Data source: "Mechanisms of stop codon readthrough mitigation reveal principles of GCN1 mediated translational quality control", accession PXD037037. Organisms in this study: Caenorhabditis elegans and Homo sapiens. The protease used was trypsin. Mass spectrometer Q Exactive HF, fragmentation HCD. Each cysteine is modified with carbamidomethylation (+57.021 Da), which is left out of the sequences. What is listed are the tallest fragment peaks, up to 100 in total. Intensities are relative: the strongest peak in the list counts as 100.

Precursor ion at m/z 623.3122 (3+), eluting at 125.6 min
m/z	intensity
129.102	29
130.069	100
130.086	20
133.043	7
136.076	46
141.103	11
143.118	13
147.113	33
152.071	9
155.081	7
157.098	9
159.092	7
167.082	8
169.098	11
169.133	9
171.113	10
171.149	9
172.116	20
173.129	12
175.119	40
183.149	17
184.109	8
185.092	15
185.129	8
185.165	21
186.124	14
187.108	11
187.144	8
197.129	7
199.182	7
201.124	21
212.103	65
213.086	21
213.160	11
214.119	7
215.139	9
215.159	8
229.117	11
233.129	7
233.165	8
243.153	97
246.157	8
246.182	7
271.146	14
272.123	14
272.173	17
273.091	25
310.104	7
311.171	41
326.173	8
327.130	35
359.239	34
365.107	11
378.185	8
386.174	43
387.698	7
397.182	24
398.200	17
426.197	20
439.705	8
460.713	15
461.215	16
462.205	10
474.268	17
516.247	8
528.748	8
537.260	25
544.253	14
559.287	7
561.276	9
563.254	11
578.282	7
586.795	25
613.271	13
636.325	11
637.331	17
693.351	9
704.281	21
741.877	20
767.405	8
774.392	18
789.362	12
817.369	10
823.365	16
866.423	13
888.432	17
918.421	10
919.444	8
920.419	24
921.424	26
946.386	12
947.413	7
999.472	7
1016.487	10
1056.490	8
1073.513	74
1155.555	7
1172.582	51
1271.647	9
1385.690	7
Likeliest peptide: (+26)-IMDPNVVGQNHYDIAR, good, 85%
Modifications: an acetaldehyde adduct on the N-terminus
Monoisotopic mass: 1866.9047 Da
Explained intensity: 42%
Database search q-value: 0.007
Protein match: ATP synthase subunit beta, mitochondrial (atp-2, P46561)
Protein positions: 416-431
Protein's organism: Caenorhabditis elegans
Observed mass: 1866.915 Da
Assigned peaks: {"243.15": "a2", "1073.51": "y9", "1172.58": "y10", "136.08": "imm(Y)", "386.17": "b3", "311.17": "int PNV", "175.12": "y1", "327.13": "int DPN", "359.24": "y3", "537.26": "y9++", "586.80": "y10++", "426.20": "int DPNV", "741.88": "y13++", "774.39": "y6", "637.33": "y5", "474.27": "y4", "888.43": "y7", "271.15": "b2", "636.33": "y11++", "1016.49": "y8", "1271.65": "y11", "693.35": "y12++", "1056.49": "y9-NH3", "528.75": "y9-NH3++", "246.16": "y2", "578.28": "y10-NH3++", "999.47": "y8-NH3", "1155.56": "y10-NH3", "387.70": "y6++", "1385.69": "y12"}